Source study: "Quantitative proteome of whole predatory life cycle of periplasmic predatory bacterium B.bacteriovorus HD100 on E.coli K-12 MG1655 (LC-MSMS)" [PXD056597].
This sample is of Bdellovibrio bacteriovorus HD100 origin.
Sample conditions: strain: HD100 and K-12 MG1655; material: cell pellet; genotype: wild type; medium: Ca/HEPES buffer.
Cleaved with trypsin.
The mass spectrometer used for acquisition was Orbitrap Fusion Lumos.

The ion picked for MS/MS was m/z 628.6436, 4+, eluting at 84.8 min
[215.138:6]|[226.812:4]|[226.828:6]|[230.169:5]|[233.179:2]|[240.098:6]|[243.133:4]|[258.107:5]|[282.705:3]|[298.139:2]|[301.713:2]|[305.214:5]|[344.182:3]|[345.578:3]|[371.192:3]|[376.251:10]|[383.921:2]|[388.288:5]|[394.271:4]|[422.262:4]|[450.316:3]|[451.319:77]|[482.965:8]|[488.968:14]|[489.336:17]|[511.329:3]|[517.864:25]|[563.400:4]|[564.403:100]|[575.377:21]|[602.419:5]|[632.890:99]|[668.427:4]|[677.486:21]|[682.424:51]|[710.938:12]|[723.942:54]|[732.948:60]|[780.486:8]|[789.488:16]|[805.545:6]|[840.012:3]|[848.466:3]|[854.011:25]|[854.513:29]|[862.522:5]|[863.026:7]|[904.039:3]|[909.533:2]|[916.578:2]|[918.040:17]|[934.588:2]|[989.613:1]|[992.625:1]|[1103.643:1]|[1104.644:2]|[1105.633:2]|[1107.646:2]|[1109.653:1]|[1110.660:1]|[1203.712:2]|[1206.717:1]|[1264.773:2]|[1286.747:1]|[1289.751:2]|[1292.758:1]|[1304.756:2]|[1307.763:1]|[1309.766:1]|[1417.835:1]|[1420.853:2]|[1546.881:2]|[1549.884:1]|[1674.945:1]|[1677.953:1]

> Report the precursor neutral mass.
2510.545 Da, found by subtracting 1.00728 from the m/z and multiplying the difference by 4.

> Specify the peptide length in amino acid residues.
Its length is 14 residues.

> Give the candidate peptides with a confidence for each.
(+304.21)-ALLK(+304.21)DDVTLEQIIK(+304.21) (prob. 99%)

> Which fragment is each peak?
564.403 → y2
632.890 → b6++
451.319 → y1
732.948 → b8++
723.942 → b8-H2O++
682.424 → b7++
854.513 → b10++ isotope
517.864 → b4++
854.011 → b10++
575.377 → b5++
677.486 → y3
918.040 → b11++
489.336 → b2
789.488 → b9++
376.251 → b1
780.486 → b9-H2O++
240.098 → int. EQ-H2O
805.545 → y4
215.138 → int. TL
305.214 → intact tag
602.419 → b3
258.107 → int. EQ
243.133 → int. LE
371.192 → int. LEQ
282.705 → y2++
344.182 → int. TLE
934.588 → y5
909.533 → b11-NH3++
916.578 → y5-H2O
1264.773 → b6

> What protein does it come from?
Uncharacterized protein (Bd2386, Q6MKK2), residues 328 to 341.

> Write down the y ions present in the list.
y1, y2, y3, y4 and y5.